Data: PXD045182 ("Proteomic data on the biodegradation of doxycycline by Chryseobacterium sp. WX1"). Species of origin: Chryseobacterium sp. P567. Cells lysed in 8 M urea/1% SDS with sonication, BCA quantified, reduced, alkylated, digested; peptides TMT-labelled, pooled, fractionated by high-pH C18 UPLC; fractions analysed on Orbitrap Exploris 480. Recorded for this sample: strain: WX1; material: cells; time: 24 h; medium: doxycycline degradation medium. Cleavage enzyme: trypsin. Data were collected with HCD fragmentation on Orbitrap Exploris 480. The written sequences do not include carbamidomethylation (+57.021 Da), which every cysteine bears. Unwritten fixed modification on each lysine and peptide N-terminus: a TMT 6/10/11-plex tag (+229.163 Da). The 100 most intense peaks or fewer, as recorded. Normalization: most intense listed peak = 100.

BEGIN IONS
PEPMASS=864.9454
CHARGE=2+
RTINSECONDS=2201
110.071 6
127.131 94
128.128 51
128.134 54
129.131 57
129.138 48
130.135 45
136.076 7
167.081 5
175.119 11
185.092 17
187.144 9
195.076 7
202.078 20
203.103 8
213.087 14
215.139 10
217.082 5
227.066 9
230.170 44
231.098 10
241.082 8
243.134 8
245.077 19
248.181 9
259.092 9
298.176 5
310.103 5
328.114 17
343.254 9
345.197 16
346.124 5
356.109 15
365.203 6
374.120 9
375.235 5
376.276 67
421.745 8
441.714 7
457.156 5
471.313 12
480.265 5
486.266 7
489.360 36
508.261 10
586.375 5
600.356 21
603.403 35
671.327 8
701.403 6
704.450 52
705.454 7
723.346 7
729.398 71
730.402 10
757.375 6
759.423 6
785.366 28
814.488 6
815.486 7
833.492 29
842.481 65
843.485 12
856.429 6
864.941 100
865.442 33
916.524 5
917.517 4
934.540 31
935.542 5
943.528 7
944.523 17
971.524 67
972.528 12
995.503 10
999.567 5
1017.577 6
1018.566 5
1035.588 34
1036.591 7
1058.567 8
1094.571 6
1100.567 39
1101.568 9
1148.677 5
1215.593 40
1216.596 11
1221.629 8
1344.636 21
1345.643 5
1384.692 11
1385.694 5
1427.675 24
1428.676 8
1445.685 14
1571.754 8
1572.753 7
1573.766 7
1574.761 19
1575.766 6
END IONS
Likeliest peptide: DYYNPLVMEVTR
Confidence: 90%
Modified residues: only the fixed ones
Intensity explained: 38%
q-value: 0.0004
Cleavage: one end was not made by the enzyme
Residues the ladder does not order: P5-L6, M8-E9, V10-T11
Marked peaks: {"175.119": "y1", "375.235": "y3", "944.523": "y8", "1058.567": "y9", "1221.629": "y10", "1384.692": "y11", "345.197": "b1", "508.261": "b2", "671.327": "b3", "785.366": "b4", "995.503": "b6", "1094.571": "b7", "486.266": "y4-H2O", "480.265": "a2", "757.375": "a4", "856.429": "parent-NH3++", "864.941": "parent++", "136.076": "Y immonium", "230.170": "tag ion", "127.131": "reporter", "128.128": "reporter", "128.134": "reporter", "129.131": "reporter", "129.138": "reporter", "130.135": "reporter", "865.442": "parent++ isotope", "1385.694": "y11 isotope"}